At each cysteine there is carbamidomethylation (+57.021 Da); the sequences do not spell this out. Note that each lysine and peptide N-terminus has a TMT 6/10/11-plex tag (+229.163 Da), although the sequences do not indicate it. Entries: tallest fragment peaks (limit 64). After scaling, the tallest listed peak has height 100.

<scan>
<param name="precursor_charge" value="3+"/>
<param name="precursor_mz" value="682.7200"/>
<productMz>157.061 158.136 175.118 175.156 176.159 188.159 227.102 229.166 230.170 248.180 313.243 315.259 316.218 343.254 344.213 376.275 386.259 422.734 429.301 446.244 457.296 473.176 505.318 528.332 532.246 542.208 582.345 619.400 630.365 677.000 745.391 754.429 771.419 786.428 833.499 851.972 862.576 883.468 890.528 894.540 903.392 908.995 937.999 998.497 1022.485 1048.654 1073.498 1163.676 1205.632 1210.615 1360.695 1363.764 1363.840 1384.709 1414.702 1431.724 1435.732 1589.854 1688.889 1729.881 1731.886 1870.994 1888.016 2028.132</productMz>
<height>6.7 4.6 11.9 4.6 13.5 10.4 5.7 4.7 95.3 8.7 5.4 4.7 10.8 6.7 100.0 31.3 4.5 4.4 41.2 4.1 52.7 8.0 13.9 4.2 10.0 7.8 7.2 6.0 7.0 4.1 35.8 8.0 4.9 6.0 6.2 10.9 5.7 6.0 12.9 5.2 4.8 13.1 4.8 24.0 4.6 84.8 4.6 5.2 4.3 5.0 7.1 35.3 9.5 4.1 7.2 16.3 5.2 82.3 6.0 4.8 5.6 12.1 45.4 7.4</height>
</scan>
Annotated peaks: 376.275 is y1 +K | 505.318 is y2 +E | 862.576 is y3 +K | 1048.654 is y4 +W | 1163.676 is y5 +D | 582.345 is y5(2+) | 1363.764 is y7 +AE | 1589.854 is y9 +PE | 851.972 is y10(2+) +I | 344.213 is b1 +N | 457.296 is b2 +I | 754.429 is b5 +PEA | 883.468 is b6 +E | 998.497 is b7 +D | 771.419 is b9(2+) +WK | 786.428 is y9-H2O(2+) | 316.218 is a1 | 429.301 is a2 | 227.102 is int(PE) | 542.208 is int(PEAED) | 230.170 is whole tag
Leading candidate: NIPEAEDWKEK
How sure: 99%
Modified residues: only the fixed ones; Elemental formula: C84[13C]12H151N18[15N]3O27; Mass error: -1.0 ppm; Explained intensity: 64%; Neutral mass: 2045.138 Da; Order not shown by the fragments: P3-E4

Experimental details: Cleaved with trypsin. Acquired on Orbitrap Fusion Lumos.